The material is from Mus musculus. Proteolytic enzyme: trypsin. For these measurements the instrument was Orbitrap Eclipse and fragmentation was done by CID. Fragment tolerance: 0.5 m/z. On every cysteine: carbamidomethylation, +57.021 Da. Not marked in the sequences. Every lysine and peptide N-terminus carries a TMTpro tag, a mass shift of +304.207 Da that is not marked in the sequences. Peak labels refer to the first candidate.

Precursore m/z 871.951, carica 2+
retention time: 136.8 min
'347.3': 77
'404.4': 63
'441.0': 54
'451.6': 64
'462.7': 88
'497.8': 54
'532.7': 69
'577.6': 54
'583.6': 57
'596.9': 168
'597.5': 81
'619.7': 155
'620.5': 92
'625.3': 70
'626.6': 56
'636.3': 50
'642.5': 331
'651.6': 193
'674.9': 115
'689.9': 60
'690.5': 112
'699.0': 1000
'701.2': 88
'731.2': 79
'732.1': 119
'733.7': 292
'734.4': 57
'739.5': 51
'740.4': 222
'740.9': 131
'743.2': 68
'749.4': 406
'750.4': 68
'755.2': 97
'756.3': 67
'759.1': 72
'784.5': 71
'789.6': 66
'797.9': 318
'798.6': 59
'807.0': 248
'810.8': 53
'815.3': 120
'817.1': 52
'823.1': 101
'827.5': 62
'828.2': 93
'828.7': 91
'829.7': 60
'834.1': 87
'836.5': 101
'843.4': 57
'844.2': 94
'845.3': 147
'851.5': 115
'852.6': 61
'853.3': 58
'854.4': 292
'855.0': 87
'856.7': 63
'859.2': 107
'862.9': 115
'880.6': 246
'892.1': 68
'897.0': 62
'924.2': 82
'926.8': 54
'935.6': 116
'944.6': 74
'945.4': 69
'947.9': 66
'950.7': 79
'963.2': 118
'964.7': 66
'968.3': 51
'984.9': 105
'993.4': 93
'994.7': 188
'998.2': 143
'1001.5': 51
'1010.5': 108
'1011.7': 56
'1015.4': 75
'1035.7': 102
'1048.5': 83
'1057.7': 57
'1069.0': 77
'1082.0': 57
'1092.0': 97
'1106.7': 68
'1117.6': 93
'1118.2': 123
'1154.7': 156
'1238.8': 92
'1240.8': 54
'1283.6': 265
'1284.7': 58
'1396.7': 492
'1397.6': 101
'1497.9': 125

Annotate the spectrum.
347.3 y(3) +TNL
749.4 y(6) +CEI
1010.5 y(8) +FN
1238.8 y(10) +DL
733.7 b(4)
880.6 b(5) +F
994.7 b(6) +N
1154.7 b(7) +C
1283.6 b(8) +E
1396.7 b(9) +I
1497.9 b(10) +T
1106.7 y(9)-NH3
862.9 precursor-H2O^2
750.4 y(6) isotope
1284.7 b(8) isotope
1397.6 b(9) isotope

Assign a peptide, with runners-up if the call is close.
SLDLFNCEITNL
Match probability: 0.99
Alternatives: none found